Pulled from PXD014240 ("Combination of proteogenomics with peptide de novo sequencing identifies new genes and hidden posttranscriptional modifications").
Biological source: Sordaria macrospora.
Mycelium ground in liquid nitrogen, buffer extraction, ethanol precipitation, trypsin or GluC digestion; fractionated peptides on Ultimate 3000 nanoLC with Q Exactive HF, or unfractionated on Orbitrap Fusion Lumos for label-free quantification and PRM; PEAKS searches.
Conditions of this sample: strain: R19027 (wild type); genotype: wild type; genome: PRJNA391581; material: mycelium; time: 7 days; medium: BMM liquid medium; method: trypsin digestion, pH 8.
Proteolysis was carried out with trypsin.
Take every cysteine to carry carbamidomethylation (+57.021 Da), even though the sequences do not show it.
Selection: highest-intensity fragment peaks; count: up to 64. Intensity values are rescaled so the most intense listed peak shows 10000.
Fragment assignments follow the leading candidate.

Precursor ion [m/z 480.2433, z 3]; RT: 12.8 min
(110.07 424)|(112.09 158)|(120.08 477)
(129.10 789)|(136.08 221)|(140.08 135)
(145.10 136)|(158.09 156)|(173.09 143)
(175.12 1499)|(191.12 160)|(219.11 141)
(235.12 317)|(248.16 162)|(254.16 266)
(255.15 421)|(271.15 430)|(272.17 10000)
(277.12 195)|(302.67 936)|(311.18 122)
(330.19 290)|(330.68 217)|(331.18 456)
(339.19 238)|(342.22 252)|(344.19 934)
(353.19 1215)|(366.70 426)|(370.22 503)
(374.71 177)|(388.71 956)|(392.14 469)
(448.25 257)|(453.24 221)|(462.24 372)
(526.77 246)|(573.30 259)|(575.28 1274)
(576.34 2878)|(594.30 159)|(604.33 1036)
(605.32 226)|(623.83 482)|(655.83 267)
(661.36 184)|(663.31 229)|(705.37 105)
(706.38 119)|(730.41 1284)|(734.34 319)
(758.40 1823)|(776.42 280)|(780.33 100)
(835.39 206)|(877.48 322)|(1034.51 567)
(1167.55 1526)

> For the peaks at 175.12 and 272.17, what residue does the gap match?
A gap of 97.05 fits proline (P), residue mass 97.05.

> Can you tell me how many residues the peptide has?
13 residues long.

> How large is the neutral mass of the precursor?
1437.708 Da. Working: subtract the proton mass 1.00728 from the m/z, then multiply by 3.

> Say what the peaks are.
175.12: y1 | 272.17: y2 | 663.31: y5 | 734.34: y6 | 835.39: y7 | 271.15: b3 | 370.22: b4 | 604.33: b6 | 302.67: b6^2 | 705.37: b7 | 353.19: b7^2 | 776.42: b8 | 388.71: b8^2 | 462.24: b9^2 | 526.77: b10^2 | 1167.55: b11 | 158.09: y1-NH3 | 254.16: y2-H2O | 255.15: y2-NH3 | 344.19: b7-H2O^2 | 758.40: b8-H2O | 453.24: b9-H2O^2 | 1034.51: b10-H2O | 575.28: b11-H2O^2 | 342.22: a4 | 576.34: a6 | 145.10: int TA-CO | 173.09: int TA | 191.12: int AF-CO | 219.11: int AF | 235.12: int PH | 277.12: int FE | 392.14: int FED | 110.07: imm(H) | 112.09: imm(R-NH3) | 120.08: imm(F)

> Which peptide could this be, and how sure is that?
  GGRVPHTAFEDPR, probability 99%